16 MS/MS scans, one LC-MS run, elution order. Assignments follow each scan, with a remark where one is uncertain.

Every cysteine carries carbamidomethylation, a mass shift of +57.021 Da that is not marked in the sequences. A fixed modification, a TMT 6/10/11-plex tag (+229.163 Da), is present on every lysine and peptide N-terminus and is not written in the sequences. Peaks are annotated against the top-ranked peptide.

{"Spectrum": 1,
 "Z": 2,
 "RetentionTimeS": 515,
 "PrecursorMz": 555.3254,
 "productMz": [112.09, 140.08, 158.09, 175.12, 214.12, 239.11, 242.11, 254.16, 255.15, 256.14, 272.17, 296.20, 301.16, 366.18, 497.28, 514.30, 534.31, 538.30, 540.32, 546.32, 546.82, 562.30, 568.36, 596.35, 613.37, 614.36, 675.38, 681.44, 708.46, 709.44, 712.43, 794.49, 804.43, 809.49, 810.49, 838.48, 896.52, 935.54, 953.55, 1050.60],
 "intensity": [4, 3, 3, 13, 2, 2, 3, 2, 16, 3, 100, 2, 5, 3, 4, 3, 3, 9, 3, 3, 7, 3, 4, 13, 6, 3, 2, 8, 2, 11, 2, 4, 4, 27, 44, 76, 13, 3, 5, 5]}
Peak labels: no ion series assigned
Candidate: no peptide assigned

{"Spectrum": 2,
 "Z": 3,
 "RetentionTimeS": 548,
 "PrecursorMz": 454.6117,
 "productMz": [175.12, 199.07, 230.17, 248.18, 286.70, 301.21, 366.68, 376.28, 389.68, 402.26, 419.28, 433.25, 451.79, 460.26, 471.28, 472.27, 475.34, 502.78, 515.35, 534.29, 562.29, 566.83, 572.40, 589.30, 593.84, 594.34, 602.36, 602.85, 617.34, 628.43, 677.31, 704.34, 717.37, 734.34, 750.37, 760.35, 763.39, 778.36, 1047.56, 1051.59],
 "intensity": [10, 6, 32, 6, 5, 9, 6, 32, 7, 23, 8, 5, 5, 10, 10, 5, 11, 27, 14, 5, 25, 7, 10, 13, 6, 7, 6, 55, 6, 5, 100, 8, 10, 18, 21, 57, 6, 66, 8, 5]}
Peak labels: y1 = 376.28 | tag ion = 230.17 | y2-NH3 = 515.35 | b3 = 589.30 | b4 = 717.37 | b2 = 460.26 | y5 2+ = 451.79 | y3-NH3 = 628.43
Candidate: TEEQIRK (moderate, 70%)

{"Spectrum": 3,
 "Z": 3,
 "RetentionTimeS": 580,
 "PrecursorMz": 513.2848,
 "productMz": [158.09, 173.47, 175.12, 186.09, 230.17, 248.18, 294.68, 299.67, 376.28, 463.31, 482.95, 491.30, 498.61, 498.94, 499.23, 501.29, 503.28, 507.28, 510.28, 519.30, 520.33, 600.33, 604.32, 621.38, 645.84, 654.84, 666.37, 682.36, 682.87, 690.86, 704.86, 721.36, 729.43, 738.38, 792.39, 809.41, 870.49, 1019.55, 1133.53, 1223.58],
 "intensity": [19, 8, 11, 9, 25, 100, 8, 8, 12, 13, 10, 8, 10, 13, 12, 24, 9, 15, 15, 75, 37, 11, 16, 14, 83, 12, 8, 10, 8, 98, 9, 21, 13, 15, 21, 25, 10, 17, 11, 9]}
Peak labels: tag ion = 230.17 | y6 = 809.41 | y6-NH3 = 792.39 | y5-NH3 = 721.36 | y1-NH3 = 158.09 | p-H2O 3+ = 507.28 | y5 = 738.38 | b5 = 729.43 | y1 = 175.12
Candidate: AVEVTAM(ox)M(ox)LRR (very low, 30%)

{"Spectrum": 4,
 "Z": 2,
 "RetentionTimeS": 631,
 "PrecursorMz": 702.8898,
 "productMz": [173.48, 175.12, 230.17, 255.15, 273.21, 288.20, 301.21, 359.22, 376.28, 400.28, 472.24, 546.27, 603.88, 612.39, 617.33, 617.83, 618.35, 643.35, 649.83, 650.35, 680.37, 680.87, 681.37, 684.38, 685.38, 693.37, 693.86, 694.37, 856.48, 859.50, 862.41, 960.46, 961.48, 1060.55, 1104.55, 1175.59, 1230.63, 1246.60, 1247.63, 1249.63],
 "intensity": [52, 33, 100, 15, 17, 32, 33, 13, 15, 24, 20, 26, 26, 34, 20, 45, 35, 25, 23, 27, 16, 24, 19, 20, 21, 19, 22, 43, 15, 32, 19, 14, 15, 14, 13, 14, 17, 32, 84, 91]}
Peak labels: tag ion = 230.17 | p-NH3 2+ = 694.37 | y1 = 175.12 | y8 = 859.50 | b4 = 546.27 | b7 = 862.41 | b8 = 961.48 | b9 = 1060.55
Candidate: GSGDNTTVVAVR (low, 60%)

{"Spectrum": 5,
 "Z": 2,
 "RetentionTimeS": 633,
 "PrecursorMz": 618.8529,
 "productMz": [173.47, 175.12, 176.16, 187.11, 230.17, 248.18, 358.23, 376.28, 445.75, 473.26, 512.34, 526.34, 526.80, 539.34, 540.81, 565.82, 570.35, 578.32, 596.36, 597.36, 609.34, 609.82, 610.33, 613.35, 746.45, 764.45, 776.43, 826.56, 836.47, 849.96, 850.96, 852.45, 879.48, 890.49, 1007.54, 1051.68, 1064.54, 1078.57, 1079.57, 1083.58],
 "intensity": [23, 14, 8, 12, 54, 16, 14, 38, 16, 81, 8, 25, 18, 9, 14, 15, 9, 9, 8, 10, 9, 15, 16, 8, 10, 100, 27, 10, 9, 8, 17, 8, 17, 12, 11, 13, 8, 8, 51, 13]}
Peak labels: y5 = 764.45 | b2 = 473.26 | tag ion = 230.17 | y1 = 376.28 | y6 = 879.48 | b1 = 358.23 | y2 = 539.34 | y3 = 596.36
Candidate: QDPAGYK (moderate, 80%)

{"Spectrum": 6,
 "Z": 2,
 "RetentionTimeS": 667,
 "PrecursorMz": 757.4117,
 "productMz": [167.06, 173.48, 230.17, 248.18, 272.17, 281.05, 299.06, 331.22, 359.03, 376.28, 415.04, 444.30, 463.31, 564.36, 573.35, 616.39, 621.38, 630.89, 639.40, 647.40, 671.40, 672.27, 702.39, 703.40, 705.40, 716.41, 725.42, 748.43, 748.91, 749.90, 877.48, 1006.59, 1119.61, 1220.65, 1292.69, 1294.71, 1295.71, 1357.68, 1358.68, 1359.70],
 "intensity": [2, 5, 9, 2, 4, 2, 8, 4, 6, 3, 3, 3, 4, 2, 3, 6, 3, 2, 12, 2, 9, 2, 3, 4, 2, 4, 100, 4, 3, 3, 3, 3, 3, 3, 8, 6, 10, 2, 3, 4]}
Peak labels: p-CH4SO 2+ = 725.42 | tag ion = 230.17 | b1 = 331.22 | y2 = 463.31 | y1 = 376.28 | y6-CH4SO = 877.48 | b3 = 573.35 | y8-CH4SO = 1119.61 | b2 = 444.30 | b4 = 702.39 | p-NH3 2+ = 748.91 | y4-CH4SO = 647.40 | y3 = 564.36
Candidate: TIEETM(ox)TSK (high, 90%)
Mods: oxidation on M6
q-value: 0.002

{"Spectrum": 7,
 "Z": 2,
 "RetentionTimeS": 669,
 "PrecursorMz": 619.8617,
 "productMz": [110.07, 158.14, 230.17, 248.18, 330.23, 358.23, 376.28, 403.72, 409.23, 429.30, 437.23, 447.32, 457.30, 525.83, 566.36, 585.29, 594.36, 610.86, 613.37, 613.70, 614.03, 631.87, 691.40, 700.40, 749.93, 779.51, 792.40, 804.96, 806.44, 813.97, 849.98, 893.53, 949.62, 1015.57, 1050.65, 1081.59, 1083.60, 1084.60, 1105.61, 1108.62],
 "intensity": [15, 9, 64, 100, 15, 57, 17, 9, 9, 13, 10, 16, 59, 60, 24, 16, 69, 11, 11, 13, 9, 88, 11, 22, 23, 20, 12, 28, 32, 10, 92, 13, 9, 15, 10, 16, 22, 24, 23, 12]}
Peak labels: tag ion = 230.17 | b6 = 806.44 | y1 = 376.28 | p-H2O 2+ = 610.86
Candidate: TGSYAPGK (very low, 30%)

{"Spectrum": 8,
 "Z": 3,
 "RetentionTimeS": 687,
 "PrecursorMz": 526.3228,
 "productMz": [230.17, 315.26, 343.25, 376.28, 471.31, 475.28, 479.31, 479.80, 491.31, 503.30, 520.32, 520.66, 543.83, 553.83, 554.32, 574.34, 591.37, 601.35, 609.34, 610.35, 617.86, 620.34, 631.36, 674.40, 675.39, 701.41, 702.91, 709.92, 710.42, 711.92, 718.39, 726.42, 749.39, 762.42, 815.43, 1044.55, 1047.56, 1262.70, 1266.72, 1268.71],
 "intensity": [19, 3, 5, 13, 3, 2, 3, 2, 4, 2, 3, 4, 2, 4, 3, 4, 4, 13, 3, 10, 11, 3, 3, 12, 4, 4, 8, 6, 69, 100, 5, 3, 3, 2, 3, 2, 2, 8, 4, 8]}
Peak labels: tag ion = 230.17 | y1 = 376.28 | b6 2+ = 601.35 | y6 2+ = 617.86 | b1 = 343.25 | y5 2+ = 553.83 | y2 = 491.31 | b4 2+ = 479.31 | y3 = 620.34 | y4 = 749.39 | y6-NH3 2+ = 609.34 | p-H2O 3+ = 520.32 | b2 = 471.31 | a1 = 315.26 | b5 2+ = 543.83
Candidate: LQKEEDK (high, 95%)
Mods: only the fixed ones
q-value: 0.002

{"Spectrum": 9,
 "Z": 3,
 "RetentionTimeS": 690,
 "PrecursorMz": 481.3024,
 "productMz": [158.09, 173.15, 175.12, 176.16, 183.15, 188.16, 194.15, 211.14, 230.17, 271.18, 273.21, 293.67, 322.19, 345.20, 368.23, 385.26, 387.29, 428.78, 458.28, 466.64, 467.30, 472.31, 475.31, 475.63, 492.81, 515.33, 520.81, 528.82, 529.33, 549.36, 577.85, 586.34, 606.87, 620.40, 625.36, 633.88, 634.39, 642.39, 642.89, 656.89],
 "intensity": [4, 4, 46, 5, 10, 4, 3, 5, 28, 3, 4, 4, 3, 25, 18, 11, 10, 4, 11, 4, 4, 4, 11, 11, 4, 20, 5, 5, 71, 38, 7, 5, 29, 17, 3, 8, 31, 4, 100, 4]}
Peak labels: no ion series assigned
Candidate: unassigned

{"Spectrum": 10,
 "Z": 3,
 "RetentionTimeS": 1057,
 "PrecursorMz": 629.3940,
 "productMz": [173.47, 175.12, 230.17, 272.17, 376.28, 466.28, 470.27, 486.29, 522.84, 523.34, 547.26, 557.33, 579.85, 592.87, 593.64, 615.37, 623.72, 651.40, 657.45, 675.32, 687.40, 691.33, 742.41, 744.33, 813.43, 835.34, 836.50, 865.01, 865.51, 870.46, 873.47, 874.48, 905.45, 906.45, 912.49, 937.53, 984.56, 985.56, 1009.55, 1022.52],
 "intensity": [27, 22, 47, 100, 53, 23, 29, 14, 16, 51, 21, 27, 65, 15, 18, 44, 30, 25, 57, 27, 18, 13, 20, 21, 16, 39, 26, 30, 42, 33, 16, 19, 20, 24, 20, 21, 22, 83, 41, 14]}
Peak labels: b6 2+ = 579.85 | y4 = 657.45 | y1 = 376.28 | tag ion = 230.17 | b7 2+ = 615.37 | p-NH3 3+ = 623.72 | b4 2+ = 466.28
Candidate: KETNLNAPAIK (moderate, 80%)

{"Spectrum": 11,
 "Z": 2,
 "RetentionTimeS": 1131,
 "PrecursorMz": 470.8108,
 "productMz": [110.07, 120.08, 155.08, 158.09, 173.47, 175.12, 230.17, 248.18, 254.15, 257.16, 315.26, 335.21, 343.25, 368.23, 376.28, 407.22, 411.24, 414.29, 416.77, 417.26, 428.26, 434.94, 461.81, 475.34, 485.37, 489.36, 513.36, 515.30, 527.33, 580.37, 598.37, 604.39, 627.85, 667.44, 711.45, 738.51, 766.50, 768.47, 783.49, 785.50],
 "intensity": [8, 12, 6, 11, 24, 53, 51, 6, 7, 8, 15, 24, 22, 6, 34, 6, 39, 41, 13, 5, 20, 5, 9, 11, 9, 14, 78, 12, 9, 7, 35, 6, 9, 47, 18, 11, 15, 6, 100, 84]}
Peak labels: b3 = 513.36 | y1 = 175.12 | tag ion = 230.17 | b5 = 667.44 | b2 = 414.29 | y4-NH3 = 411.24 | y6 = 598.37 | b1 = 343.25 | y4 = 428.26 | b6 = 766.50 | a1 = 315.26 | a6 = 738.51 | y1-NH3 = 158.09 | a3 = 485.37 | p-H2O 2+ = 461.81 | y5 = 527.33 | y2-NH3 = 257.16 | int VPG = 254.15 | int PG = 155.08
Candidate: LAVPGVR (moderate, 80%)

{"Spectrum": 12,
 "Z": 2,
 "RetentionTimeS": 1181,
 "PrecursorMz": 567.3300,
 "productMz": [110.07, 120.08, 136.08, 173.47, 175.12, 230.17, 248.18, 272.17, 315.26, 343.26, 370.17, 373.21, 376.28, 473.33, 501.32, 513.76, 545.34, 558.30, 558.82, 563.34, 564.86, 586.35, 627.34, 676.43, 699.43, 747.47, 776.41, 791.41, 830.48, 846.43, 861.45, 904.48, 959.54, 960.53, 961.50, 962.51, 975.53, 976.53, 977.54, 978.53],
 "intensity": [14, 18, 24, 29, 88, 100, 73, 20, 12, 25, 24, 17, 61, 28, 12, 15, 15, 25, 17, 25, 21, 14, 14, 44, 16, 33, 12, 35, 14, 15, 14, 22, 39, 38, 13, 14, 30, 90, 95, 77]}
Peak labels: tag ion = 230.17 | y1 = 175.12 | b4 = 676.43 | b7 = 959.54 | y7 = 791.41 | b5 = 747.47 | b1 = 343.26 | b3 = 563.34 | y3-NH3 = 370.17 | Y immonium = 136.08 | p-NH3 2+ = 558.82 | a1 = 315.26
Candidate: LGYLAPDR (low, 60%)

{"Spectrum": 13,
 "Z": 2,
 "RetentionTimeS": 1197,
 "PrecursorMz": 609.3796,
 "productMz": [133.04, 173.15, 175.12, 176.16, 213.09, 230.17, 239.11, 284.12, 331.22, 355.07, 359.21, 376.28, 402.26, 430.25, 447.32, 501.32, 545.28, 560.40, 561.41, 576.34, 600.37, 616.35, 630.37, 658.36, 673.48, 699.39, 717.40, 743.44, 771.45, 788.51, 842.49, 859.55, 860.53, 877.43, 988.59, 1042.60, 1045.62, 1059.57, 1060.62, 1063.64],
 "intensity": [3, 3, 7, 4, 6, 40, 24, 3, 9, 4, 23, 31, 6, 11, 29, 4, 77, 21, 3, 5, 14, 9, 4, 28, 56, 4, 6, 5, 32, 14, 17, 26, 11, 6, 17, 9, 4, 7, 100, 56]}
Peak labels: b3 = 545.28 | y4 = 673.48 | tag ion = 230.17 | b5 = 771.45 | y1 = 376.28 | y2 = 447.32 | b4 = 658.36 | y6 = 859.55 | b1 = 359.21 | y3 = 560.40 | b6 = 842.49 | y5 = 788.51 | p-H2O 2+ = 600.37 | b2 = 430.25 | a1 = 331.22 | a2 = 402.26
Candidate: EADLLAK (high, 90%)
Mods: only the fixed ones
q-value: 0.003

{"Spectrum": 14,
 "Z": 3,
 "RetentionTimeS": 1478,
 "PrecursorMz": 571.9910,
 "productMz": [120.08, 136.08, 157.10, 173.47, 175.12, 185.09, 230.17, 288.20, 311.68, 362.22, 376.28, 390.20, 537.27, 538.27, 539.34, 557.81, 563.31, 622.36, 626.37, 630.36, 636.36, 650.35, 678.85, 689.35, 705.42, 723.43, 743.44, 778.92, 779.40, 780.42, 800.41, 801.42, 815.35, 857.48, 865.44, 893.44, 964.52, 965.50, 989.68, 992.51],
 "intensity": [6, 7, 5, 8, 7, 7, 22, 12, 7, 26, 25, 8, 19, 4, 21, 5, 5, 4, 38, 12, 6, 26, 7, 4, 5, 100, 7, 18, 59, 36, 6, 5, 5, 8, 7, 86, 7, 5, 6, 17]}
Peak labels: no ion series assigned
Candidate: not identified

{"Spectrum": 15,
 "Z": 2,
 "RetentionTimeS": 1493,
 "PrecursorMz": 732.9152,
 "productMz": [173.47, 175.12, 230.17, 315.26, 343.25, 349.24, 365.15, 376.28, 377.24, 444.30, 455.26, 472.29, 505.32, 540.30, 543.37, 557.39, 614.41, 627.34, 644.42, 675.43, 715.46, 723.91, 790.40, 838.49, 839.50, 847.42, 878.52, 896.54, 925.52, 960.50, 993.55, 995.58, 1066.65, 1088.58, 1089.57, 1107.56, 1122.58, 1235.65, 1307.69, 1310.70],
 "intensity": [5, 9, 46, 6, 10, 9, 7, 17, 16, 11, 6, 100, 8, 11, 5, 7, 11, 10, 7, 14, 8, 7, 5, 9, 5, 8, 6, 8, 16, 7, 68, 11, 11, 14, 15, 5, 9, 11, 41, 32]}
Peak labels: y4 = 472.29 | b7 = 993.55 | tag ion = 230.17 | b2 = 444.30 | b1 = 343.25 | y1 = 175.12 | y10 = 1122.58 | b5 = 715.46 | p-H2O 2+ = 723.91 | b4 = 644.42 | b3 = 557.39 | b6 = 878.52 | y4-NH3 = 455.26 | a1 = 315.26
Candidate: LTLSAYDPVTR (high, 90%)
Mods: only the fixed ones
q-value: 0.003
Likely interfering peptide: FYSYGLEK [z=2] - y1 = 376.28 | y2 = 505.32 | b2 = 540.30 | b3 = 627.34 | y4 = 675.43 | b4 = 790.40 | y5 = 838.49 | b5 = 847.42 | y6 = 925.52 | b6 = 960.50 | y7 = 1088.58

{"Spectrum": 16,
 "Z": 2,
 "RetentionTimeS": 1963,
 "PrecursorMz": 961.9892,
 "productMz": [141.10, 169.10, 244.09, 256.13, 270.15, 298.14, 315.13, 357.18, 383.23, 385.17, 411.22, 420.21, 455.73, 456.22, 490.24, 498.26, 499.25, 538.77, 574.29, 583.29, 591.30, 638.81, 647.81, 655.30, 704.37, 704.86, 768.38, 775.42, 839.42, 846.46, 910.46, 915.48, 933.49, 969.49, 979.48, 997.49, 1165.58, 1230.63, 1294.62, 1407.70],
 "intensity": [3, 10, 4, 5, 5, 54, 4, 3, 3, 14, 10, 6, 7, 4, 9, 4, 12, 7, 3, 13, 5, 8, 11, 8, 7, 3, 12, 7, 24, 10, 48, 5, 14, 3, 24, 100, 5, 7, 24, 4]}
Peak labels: no ion series assigned
Candidate: none found

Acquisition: Sample: Chlamydomonas reinhardtii. Recorded for this sample: material: extracellular vesicles from culture medium. Digestion was done with trypsin. Instrument: Orbitrap Fusion; fragmentation: HCD.